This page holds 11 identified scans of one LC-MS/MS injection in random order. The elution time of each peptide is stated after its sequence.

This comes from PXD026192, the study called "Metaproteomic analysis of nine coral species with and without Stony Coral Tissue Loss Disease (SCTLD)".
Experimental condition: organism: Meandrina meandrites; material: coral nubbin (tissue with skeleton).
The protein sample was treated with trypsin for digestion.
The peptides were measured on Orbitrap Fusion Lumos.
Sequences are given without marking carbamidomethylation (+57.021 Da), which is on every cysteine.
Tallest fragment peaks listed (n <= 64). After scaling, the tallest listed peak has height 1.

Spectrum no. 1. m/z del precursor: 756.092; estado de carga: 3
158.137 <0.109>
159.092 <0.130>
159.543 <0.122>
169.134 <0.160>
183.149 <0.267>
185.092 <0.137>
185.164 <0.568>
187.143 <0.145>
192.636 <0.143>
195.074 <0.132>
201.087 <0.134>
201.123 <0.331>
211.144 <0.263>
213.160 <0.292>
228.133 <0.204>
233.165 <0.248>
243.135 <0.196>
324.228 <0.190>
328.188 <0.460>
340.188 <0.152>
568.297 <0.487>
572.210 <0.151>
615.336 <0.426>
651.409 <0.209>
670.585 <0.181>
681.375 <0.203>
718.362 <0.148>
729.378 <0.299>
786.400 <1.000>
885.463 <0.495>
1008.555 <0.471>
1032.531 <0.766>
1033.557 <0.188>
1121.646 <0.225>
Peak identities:
| m/z | ion |
|---|---|
| 183.149 | internal LP-CO |
| 185.164 | a2 |
| 211.144 | internal LP |
| 213.160 | b2 |
| 243.135 | internal LE |
| 324.228 | internal LPL |
| 328.188 | b3 |
| 340.188 | internal PLE |
| 568.297 | internal PLLED |
| 615.336 | y5 |
| 651.409 | b6 |
| 729.378 | y6 |
| 786.400 | y7 |
| 885.463 | y8 |
| 1008.555 | b9 |
| 1032.531 | y9 |
| 1121.646 | b10 |
ID: LVDLPLLEDLLFVGNPLEEK (confidence 0.99)
Eluted at 75.4 min

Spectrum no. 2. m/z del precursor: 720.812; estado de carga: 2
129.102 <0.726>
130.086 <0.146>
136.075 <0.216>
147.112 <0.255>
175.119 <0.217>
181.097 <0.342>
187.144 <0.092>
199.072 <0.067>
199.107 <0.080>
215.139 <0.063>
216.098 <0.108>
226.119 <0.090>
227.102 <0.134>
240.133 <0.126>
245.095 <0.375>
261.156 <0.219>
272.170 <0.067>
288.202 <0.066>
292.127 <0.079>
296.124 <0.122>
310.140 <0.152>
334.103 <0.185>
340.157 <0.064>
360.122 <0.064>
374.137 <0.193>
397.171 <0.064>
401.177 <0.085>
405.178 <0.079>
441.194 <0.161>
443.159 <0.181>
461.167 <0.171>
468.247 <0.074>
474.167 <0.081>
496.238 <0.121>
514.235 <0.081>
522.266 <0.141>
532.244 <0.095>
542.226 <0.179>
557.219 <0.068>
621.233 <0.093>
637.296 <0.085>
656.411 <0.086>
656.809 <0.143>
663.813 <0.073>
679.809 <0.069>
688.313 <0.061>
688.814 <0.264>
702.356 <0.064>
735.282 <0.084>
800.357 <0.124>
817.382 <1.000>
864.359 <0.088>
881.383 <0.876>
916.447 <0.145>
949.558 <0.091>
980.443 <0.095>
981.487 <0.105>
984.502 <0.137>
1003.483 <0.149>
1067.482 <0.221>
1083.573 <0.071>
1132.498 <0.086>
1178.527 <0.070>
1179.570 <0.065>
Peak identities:
| m/z | ion |
|---|---|
| 129.102 | y1-H2O |
| 130.086 | y1-NH3 |
| 147.112 | y1 |
| 181.097 | b2-CH4SO |
| 245.095 | b2 |
| 261.156 | y2 |
| 310.140 | b3-CH4SO |
| 360.122 | internal PM[Oxidation]D |
| 374.137 | b3 |
| 397.171 | b4-CH4SO |
| 441.194 | y7^2+ |
| 443.159 | b4-H2O |
| 461.167 | b4 |
| 474.167 | internal PM[Oxidation]DN |
| 496.238 | b5-CH4SO |
| 522.266 | y4 |
| 542.226 | b5-H2O |
| 621.233 | internal PM[Oxidation]DNF |
| 637.296 | y5 |
| 688.814 | p-CH4SO^2+ |
| 817.382 | y7-CH4SO |
| 864.359 | y7-NH3 |
| 881.383 | y7 |
| 916.447 | y8-CH4SO |
| 980.443 | y8 |
| 1003.483 | y9-CH4SO |
| 1067.482 | y9 |
ID: M[Oxidation]PESVPM[Oxidation]DNFNK (confidence 0.99)
Eluted at 28.7 min

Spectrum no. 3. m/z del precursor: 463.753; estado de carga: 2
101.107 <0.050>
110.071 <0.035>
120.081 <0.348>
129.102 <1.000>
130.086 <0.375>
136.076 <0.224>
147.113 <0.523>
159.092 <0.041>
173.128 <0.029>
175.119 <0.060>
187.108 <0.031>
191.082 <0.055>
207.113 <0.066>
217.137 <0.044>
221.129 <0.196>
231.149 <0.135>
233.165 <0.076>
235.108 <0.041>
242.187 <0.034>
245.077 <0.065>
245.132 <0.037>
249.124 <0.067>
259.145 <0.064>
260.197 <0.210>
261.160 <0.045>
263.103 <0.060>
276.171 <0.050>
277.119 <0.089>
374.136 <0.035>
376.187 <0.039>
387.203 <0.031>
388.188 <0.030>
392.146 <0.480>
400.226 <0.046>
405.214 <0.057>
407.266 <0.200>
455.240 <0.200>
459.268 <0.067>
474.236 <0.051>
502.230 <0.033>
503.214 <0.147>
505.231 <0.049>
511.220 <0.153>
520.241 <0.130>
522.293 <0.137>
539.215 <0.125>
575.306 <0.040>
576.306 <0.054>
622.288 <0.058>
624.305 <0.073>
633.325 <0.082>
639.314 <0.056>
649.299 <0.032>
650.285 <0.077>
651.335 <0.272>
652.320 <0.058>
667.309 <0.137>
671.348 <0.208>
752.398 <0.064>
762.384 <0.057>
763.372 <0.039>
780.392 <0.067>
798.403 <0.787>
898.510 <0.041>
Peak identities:
| m/z | ion |
|---|---|
| 101.107 | a1 |
| 120.081 | imm F |
| 129.102 | y1-H2O |
| 130.086 | y1-NH3 |
| 147.113 | y1 |
| 233.165 | internal FL-CO |
| 235.108 | internal DF-CO |
| 242.187 | y2-H2O |
| 245.077 | internal ED |
| 249.124 | internal FE-CO |
| 259.145 | b2-NH3 |
| 260.197 | y2 |
| 261.160 | internal FL |
| 263.103 | internal DF |
| 276.171 | b2 |
| 277.119 | internal FE |
| 374.136 | internal FED-H2O |
| 376.187 | internal DFL |
| 387.203 | b3-H2O |
| 388.188 | b3-NH3 |
| 392.146 | internal FED |
| 405.214 | b3 |
| 407.266 | y3 |
| 455.240 | p-NH3^2+ |
| 502.230 | b4-H2O |
| 503.214 | b4-NH3 |
| 505.231 | internal EDFL |
| 520.241 | b4 |
| 522.293 | y4 |
| 539.215 | internal FEDF |
| 633.325 | y5-H2O |
| 639.314 | a5 |
| 649.299 | b5-H2O |
| 650.285 | b5-NH3 |
| 651.335 | y5 |
| 667.309 | b5 |
| 752.398 | a6 |
| 762.384 | b6-H2O |
| 763.372 | b6-NH3 |
| 780.392 | b6 |
| 798.403 | y6 |
ID: KFEDFLK (confidence 0.99)
Eluted at 34.8 min

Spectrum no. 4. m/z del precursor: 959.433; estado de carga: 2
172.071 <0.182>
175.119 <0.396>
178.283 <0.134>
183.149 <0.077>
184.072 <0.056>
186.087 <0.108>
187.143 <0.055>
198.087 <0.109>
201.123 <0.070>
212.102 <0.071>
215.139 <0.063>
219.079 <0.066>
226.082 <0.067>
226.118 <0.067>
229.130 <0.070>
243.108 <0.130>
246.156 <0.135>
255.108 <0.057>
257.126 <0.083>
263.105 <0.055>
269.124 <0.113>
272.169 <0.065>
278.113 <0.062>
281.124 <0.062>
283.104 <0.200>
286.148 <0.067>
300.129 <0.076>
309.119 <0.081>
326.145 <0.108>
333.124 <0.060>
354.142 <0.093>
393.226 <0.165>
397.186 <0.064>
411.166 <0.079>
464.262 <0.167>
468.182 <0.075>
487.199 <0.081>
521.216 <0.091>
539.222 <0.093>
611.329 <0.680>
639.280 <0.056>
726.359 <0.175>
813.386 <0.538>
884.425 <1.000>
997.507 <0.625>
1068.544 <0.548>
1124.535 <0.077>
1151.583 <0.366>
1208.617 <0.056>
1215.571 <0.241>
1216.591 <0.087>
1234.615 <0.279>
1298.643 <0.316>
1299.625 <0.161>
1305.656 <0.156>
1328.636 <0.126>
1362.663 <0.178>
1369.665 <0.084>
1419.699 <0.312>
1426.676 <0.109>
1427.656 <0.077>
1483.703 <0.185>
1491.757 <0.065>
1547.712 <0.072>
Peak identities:
| m/z | ion |
|---|---|
| 172.071 | b2 |
| 175.119 | y1 |
| 186.087 | internal NA |
| 219.079 | internal AM[Oxidation] |
| 226.082 | b3-NH3 |
| 229.130 | y2-NH3 |
| 243.108 | b3 |
| 246.156 | y2 |
| 257.126 | internal AGAG |
| 283.104 | b4-NH3 |
| 300.129 | b4 |
| 333.124 | internal GGAM[Oxidation] |
| 354.142 | b5-NH3 |
| 393.226 | y3 |
| 411.166 | b6-NH3 |
| 464.262 | y4 |
| 468.182 | b7-NH3 |
| 539.222 | b8-NH3 |
| 611.329 | y5 |
| 639.280 | b9-CH4SO |
| 726.359 | y6 |
| 813.386 | y7 |
| 884.425 | y8 |
| 997.507 | y9 |
| 1068.544 | y10 |
| 1151.583 | y11-CH4SO |
| 1215.571 | y11 |
| 1426.676 | y14-CH4SO |
| 1483.703 | y15-CH4SO |
ID: GNAGAGGAM[Oxidation]M[Oxidation]ALASDFAFAR (confidence 0.99)
Eluted at 48.5 min

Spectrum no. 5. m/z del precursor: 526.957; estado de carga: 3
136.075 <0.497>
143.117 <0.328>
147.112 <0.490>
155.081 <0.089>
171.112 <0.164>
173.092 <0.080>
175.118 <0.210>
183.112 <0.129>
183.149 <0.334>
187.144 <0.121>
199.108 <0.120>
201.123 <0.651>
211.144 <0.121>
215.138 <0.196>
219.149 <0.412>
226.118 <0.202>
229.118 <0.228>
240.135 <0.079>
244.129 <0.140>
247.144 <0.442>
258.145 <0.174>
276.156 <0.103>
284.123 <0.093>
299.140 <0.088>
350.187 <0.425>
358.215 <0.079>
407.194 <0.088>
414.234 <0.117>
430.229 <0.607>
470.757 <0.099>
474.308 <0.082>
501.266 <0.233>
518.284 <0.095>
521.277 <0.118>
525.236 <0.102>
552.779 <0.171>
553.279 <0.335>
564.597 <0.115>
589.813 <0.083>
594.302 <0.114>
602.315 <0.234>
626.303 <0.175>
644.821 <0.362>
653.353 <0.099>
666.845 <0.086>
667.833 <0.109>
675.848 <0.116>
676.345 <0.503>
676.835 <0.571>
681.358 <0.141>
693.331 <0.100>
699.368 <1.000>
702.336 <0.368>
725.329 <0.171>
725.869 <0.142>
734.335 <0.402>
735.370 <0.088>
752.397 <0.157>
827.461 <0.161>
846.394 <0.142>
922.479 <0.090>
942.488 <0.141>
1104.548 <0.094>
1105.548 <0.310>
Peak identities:
| m/z | ion |
|---|---|
| 136.075 | imm Y |
| 147.112 | y1 |
| 155.081 | internal PG |
| 171.112 | internal PT-CO |
| 173.092 | internal TA |
| 199.108 | internal PT |
| 211.144 | b2-NH3 |
| 219.149 | internal VF-CO |
| 226.118 | internal APG |
| 244.129 | internal DK |
| 247.144 | internal VF |
| 258.145 | y2-H2O |
| 276.156 | y2 |
| 284.123 | internal PGE |
| 350.187 | y7^2+ |
| 358.215 | b3-NH3 |
| 407.194 | internal YDK |
| 414.234 | y8^2+ |
| 430.229 | y4 |
| 474.308 | b4 |
| 501.266 | y5 |
| 521.277 | p-NH3^3+ |
| 525.236 | internal FVYD |
| 553.279 | y10^2+ |
| 594.302 | y11-NH3^2+ |
| 602.315 | y6 |
| 667.833 | y12-NH3^2+ |
| 676.345 | y12^2+ |
| 681.358 | y7-H2O |
| 699.368 | y7 |
| 735.370 | b6-NH3 |
| 752.397 | b6 |
| 827.461 | y8 |
| 942.488 | y9 |
| 1105.548 | y10 |
ID: KVFVYDKPTAPGEK (confidence 0.99)
Eluted at 26.3 min

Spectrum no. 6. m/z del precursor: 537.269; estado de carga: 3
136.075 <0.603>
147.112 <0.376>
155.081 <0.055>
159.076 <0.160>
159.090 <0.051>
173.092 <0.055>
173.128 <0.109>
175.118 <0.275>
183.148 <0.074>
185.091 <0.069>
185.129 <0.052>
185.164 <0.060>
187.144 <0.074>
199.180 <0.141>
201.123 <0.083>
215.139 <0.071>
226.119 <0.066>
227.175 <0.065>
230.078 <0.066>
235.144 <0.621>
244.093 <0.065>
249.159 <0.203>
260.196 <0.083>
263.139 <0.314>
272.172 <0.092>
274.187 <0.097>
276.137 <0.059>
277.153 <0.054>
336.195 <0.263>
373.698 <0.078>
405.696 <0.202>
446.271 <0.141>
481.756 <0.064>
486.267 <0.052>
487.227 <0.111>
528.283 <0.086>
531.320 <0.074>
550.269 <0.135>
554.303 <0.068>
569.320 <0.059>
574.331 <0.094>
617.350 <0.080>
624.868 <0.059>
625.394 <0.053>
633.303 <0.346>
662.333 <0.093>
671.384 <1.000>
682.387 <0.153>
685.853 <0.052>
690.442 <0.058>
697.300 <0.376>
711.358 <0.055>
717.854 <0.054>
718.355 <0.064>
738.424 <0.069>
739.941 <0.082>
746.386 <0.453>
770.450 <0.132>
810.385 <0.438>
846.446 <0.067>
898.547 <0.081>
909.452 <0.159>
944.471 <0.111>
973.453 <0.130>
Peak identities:
| m/z | ion |
|---|---|
| 136.075 | imm Y |
| 159.076 | b2 |
| 175.118 | y1 |
| 336.195 | y6^2+ |
| 446.271 | y4 |
| 574.331 | y5 |
| 662.333 | y11^2+ |
| 671.384 | y6 |
| 717.854 | y12-NH3^2+ |
| 718.355 | b13^2+ |
| 770.450 | y7 |
| 898.547 | y8 |
ID: SAQDYM[Oxidation]KVPQGTIR (confidence 0.90)
Eluted at 27.7 min

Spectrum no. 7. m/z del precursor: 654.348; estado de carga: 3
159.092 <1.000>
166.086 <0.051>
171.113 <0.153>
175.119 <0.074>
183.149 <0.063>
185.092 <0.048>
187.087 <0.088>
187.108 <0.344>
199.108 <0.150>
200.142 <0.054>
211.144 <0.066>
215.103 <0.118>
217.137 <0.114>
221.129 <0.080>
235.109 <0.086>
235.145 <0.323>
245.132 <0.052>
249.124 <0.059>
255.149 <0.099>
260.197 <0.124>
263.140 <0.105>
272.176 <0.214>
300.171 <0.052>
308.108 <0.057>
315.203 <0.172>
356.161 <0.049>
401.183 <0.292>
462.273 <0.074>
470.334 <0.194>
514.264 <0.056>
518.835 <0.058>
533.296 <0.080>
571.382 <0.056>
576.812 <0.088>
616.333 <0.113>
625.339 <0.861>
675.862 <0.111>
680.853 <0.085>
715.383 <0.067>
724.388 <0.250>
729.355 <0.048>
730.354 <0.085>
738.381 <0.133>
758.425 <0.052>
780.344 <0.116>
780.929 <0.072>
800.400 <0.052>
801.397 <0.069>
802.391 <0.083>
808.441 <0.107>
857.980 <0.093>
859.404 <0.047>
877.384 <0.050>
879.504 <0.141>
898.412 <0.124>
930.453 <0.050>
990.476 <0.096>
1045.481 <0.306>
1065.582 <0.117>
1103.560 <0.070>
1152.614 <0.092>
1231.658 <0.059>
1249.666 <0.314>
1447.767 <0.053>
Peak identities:
| m/z | ion |
|---|---|
| 159.092 | imm W |
| 171.113 | internal PT-CO |
| 183.149 | internal LP-CO |
| 185.092 | internal PS |
| 187.108 | a2 |
| 199.108 | internal PT |
| 211.144 | internal LP |
| 215.103 | b2 |
| 260.197 | y2 |
| 272.176 | internal WL-CO |
| 300.171 | internal WL |
| 401.183 | b3 |
| 470.334 | y4 |
| 514.264 | b4 |
| 533.296 | y9^2+ |
| 571.382 | y5 |
| 576.812 | y10^2+ |
| 616.333 | y11-H2O^2+ |
| 625.339 | y11^2+ |
| 675.862 | y12^2+ |
| 715.383 | y13-H2O^2+ |
| 724.388 | y13^2+ |
| 780.929 | y14^2+ |
| 879.504 | y8 |
| 1065.582 | y9 |
| 1152.614 | y10 |
| 1231.658 | y11-H2O |
| 1249.666 | y11 |
| 1447.767 | y13 |
ID: DVWLPTPSWGNHTPILK (confidence 0.99)
Eluted at 56.5 min

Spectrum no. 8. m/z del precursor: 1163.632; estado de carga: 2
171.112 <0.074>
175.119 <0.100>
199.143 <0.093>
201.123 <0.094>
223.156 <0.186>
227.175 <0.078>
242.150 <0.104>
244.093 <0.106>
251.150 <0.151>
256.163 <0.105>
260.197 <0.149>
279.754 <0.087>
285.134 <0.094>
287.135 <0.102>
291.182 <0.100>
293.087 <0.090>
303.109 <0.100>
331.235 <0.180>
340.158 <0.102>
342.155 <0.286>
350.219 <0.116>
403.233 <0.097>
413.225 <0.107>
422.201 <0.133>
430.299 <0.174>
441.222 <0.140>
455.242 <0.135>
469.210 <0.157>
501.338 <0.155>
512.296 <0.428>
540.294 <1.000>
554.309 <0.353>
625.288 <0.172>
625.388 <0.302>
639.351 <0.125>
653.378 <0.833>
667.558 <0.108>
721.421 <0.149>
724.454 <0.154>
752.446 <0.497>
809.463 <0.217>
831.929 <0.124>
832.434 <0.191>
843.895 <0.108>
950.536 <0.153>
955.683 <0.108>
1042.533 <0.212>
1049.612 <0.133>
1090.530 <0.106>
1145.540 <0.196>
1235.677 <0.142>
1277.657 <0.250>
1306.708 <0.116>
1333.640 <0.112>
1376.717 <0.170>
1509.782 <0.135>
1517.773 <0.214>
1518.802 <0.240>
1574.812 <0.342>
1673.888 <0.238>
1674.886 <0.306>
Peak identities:
| m/z | ion |
|---|---|
| 199.143 | b2 |
| 242.150 | internal AVA |
| 256.163 | b3 |
| 260.197 | y2 |
| 287.135 | internal TQG |
| 331.235 | y3 |
| 340.158 | internal GPNA |
| 342.155 | internal GFH |
| 350.219 | internal HVL |
| 403.233 | b4 |
| 430.299 | y4 |
| 441.222 | internal VGFH |
| 501.338 | y5 |
| 512.296 | a5 |
| 540.294 | b5 |
| 639.351 | b6 |
| 721.421 | y7 |
| 752.446 | b7 |
| 809.463 | b8 |
| 831.929 | b17^2+ |
| 832.434 | b17^2+ isotope |
| 950.536 | y9 |
| 1049.612 | y10 |
| 1235.677 | y12 |
| 1277.657 | b13 |
| 1306.708 | y13 |
| 1376.717 | b14 |
| 1517.773 | y15 |
| 1574.812 | y16 |
ID: VVGFHVLGPNAGEVTQGYAVAIK (confidence 0.99)
Eluted at 50.6 min

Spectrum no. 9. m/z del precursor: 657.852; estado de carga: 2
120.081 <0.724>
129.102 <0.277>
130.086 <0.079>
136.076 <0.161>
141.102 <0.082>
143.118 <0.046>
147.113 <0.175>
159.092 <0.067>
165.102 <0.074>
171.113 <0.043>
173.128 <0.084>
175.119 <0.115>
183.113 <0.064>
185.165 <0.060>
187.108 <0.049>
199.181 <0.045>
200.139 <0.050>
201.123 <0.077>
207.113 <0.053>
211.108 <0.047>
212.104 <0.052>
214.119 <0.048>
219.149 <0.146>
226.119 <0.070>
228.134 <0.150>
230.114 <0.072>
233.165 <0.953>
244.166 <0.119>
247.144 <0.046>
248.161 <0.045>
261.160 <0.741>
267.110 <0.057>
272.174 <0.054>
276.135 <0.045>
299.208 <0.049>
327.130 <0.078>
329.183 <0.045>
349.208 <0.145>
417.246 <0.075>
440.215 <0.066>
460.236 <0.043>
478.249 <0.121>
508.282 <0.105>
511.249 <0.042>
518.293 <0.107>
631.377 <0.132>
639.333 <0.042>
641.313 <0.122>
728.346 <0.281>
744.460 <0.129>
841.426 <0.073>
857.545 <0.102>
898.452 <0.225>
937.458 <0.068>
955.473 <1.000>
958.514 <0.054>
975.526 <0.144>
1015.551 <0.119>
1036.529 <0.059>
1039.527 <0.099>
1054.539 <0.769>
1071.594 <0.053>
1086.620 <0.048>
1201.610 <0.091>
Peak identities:
| m/z | ion |
|---|---|
| 120.081 | imm F |
| 129.102 | y1-H2O |
| 130.086 | y1-NH3 |
| 136.076 | imm Y |
| 143.118 | internal GL-CO |
| 147.113 | y1 |
| 171.113 | internal GL |
| 173.128 | internal LS-CO |
| 183.113 | internal LS-H2O |
| 201.123 | internal LS |
| 214.119 | internal VGG |
| 219.149 | internal FV-CO |
| 228.134 | internal GGL |
| 233.165 | a2 |
| 247.144 | internal FV |
| 248.161 | y2 |
| 261.160 | b2 |
| 349.208 | y3 |
| 417.246 | b4 |
| 460.236 | y4-H2O |
| 478.249 | y4 |
| 641.313 | y5 |
| 728.346 | y6 |
| 841.426 | y7 |
| 898.452 | y8 |
| 937.458 | y9-H2O |
| 955.473 | y9 |
| 1036.529 | y10-H2O |
| 1054.539 | y10 |
| 1201.610 | y11 |
ID: LFVGGLSYETTK (confidence 0.99)
Eluted at 43.5 min

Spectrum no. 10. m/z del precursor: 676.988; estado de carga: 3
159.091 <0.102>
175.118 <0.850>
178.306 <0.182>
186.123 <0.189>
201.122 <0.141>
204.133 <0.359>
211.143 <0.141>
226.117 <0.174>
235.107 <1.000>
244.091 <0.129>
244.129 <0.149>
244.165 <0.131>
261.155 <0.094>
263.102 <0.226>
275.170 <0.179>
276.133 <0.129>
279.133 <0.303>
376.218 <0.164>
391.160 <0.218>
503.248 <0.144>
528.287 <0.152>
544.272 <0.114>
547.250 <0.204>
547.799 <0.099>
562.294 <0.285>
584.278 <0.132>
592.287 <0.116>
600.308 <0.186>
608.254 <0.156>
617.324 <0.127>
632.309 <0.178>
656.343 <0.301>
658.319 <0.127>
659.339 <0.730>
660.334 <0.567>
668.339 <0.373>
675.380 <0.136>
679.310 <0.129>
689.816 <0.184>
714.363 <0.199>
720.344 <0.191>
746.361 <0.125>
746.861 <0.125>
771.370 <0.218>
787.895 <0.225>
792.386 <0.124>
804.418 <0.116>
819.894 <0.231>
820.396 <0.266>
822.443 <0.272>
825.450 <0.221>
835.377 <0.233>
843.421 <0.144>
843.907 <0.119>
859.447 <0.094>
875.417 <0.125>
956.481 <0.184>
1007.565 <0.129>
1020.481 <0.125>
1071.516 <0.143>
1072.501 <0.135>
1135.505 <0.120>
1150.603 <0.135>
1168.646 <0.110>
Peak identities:
| m/z | ion |
|---|---|
| 175.118 | y1 |
| 235.107 | a2 |
| 263.102 | b2 |
| 391.160 | b3 |
| 528.287 | y5-CH4SO |
| 592.287 | y5 |
| 600.308 | y11-CH4SO^2+ |
| 632.309 | y11^2+ |
| 656.343 | y6-CH4SO |
| 689.816 | y12^2+ |
| 714.363 | y13-CH4SO^2+ |
| 720.344 | y6 |
| 746.361 | y13^2+ |
| 746.861 | y13^2+ isotope |
| 771.370 | y7-CH4SO |
| 787.895 | y14-CH4SO^2+ |
| 819.894 | y14^2+ |
| 820.396 | y14^2+ isotope |
| 835.377 | y7 |
| 875.417 | y15-NH3^2+ |
| 956.481 | y9-CH4SO |
| 1020.481 | y9 |
| 1071.516 | y10-CH4SO |
| 1135.505 | y10 |
ID: DFQFIDKDGKDQGM[Oxidation]NVR (confidence 0.99)
Eluted at 33.1 min

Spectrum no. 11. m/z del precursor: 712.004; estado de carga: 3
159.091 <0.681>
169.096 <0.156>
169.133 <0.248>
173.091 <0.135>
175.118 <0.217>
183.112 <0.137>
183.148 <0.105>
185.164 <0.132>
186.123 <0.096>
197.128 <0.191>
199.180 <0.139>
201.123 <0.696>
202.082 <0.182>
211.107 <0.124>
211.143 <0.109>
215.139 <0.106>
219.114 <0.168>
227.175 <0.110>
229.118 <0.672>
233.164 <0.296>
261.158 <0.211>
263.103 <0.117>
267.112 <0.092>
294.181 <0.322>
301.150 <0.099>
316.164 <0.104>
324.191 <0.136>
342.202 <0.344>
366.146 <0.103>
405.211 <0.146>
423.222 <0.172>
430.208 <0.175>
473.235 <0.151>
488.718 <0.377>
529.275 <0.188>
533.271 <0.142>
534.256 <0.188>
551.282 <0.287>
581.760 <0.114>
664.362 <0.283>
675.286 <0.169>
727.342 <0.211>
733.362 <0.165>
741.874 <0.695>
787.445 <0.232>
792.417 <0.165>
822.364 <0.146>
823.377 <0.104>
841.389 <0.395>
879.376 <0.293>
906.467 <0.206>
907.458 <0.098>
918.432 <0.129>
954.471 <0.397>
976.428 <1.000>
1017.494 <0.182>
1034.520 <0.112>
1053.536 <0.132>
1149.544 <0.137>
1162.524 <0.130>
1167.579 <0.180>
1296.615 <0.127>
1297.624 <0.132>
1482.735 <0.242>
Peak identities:
| m/z | ion |
|---|---|
| 173.091 | b2 |
| 294.181 | y2 |
| 301.150 | internal SNV |
| 366.146 | internal FAM[Oxidation] |
| 405.211 | y3-H2O |
| 423.222 | y3 |
| 473.235 | b5 |
| 533.271 | y4-H2O |
| 534.256 | y4-NH3 |
| 551.282 | y4 |
| 664.362 | y5 |
| 792.417 | y6 |
| 822.364 | y13-H2O^2+ |
| 906.467 | y7 |
| 1017.494 | y8-NH3 |
| 1034.520 | y8 |
| 1149.544 | y9 |
| 1296.615 | y10 |
| 1297.624 | y10 isotope |
ID: ATSNVFAM[Oxidation]FDQNQIQEFK (confidence 0.99)
Eluted at 54.5 min